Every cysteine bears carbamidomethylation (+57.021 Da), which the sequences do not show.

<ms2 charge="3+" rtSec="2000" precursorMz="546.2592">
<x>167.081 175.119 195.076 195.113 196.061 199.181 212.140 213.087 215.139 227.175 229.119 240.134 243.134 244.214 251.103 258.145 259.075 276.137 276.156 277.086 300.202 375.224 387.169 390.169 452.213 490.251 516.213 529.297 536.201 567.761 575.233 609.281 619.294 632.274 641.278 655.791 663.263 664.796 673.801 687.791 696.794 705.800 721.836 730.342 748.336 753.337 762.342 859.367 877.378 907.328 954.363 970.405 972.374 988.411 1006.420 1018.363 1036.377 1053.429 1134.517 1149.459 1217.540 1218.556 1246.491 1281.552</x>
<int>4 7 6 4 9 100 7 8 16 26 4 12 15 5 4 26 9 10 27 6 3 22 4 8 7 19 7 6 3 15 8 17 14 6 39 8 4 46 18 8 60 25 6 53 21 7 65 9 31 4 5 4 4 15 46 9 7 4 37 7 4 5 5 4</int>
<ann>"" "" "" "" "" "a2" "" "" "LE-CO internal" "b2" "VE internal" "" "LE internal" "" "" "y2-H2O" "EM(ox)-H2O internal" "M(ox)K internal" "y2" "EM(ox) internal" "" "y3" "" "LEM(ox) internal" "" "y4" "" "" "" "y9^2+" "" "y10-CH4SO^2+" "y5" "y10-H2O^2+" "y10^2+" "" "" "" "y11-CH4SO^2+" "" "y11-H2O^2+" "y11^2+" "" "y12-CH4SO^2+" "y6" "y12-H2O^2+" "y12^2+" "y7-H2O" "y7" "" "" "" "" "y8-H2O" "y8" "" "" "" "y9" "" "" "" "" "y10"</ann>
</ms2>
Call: ILEM(ox)KEEEEDVEK 0.99
Molecular formula: C68H113N15O29S | Calculated monoisotopic mass: 1635.7549 Da | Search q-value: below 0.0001 | Protein match: WD domain containing protein (EHI_103410, A0A8U0WQ03) | Residues: 95-107 | Precursor neutral mass: 1635.756 Da | Order not shown by the fragments: E12-K13

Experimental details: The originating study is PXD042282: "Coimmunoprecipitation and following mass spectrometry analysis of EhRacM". Sampled organism(s): Entamoeba histolytica HM-1:IMSS. Sample details: strain: HM-1:IMSS; material: trophozoites; genotype: HA-EhRacM overexpression; treatment: DSP crosslinking; medium: BIS medium; extract: anti-HA co-immunoprecipitation eluate. Digestion enzyme: trypsin. The mass spectrometer was Orbitrap Fusion Lumos.